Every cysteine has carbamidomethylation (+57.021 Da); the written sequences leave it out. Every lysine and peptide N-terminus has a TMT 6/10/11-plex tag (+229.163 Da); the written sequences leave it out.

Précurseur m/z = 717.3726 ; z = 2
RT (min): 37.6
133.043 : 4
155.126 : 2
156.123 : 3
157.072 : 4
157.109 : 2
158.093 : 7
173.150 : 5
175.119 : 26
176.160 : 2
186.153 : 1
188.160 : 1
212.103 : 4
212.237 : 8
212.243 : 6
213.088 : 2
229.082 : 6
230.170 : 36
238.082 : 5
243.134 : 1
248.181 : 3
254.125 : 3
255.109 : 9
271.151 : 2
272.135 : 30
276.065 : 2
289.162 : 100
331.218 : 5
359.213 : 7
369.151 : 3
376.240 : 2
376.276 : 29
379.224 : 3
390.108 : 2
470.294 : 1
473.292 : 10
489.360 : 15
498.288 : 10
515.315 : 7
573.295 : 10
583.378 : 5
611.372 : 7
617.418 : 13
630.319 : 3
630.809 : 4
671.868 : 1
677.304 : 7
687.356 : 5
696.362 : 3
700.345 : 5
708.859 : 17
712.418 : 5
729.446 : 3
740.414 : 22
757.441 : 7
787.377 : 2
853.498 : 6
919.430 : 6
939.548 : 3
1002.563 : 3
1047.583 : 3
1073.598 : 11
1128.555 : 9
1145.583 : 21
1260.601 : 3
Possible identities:
1. ERLELCDNR - 0.99
Calculated monoisotopic mass: 1432.7296 Da
Intensity explained: 66%
Bonds covered: 5 of 8
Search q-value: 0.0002
Protein's organism: Mus musculus
Precursor neutral mass: 1432.731 Da
Peak annotations:
mz,ion
133.043,imm(C(cam))
157.109,y1-H2O
158.093,y1-NH3
175.119,y1
230.170,tag ion
243.134,internal LE
271.151,y2-H2O
272.135,y2-NH3
276.065,internal CD
289.162,y2
331.218,a1
359.213,b1
379.224,b4(2+)
390.108,internal CDN
498.288,b2-NH3
515.315,b2
573.295,b7(2+)
611.372,b3-NH3
630.319,b8(2+)
677.304,y5
708.859,precursor-NH3(2+)
729.446,a4
740.414,b4-NH3
757.441,b4
853.498,b5-NH3
919.430,y7
1128.555,b7-NH3
1145.583,b7

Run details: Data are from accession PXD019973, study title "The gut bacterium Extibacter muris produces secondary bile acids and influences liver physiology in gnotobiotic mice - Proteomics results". This sample is of Mus musculus origin. The sample: material: liver. Enzymatic digestion was performed using trypsin. Which instrument? Q Exactive HF.